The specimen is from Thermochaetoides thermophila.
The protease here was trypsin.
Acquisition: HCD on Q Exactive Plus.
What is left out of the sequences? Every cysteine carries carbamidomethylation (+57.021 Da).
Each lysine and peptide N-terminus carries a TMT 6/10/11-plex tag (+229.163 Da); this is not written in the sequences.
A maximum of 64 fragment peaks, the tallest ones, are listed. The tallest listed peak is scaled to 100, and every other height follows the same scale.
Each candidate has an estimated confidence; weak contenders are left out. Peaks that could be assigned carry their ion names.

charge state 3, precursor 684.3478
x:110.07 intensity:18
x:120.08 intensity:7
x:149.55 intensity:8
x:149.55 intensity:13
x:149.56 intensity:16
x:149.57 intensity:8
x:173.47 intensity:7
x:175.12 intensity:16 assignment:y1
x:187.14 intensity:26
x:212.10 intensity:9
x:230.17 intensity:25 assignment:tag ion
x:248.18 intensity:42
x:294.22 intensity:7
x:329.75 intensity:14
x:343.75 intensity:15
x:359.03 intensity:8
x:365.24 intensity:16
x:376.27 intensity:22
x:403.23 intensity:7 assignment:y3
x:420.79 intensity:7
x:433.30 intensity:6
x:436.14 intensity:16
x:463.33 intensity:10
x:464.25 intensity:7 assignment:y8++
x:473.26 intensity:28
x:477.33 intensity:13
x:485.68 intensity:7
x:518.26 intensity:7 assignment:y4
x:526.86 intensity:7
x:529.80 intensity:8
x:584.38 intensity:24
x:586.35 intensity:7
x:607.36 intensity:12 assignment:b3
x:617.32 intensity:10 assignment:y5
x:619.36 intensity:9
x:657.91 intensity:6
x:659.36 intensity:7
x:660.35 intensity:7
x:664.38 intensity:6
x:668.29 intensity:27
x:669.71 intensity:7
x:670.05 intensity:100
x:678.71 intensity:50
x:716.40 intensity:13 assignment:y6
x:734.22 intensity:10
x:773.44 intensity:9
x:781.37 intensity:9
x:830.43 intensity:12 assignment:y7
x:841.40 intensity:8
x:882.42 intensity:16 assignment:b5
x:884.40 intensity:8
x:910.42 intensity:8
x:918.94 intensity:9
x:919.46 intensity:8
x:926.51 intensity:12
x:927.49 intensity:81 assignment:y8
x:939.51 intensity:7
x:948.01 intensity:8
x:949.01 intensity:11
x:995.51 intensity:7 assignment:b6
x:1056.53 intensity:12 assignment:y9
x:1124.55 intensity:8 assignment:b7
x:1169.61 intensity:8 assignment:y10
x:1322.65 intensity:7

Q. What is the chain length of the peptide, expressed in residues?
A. The peptide is 15 residues long.

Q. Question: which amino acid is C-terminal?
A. R = arginine.

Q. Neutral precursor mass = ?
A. 2050.022 Da, which is the difference m/z − 1.00728 multiplied by 3.

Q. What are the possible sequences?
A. TIYCDLEPNVVDEVR (99%)

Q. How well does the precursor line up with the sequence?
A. Calc. m/z 684.3487, error -1.4 ppm.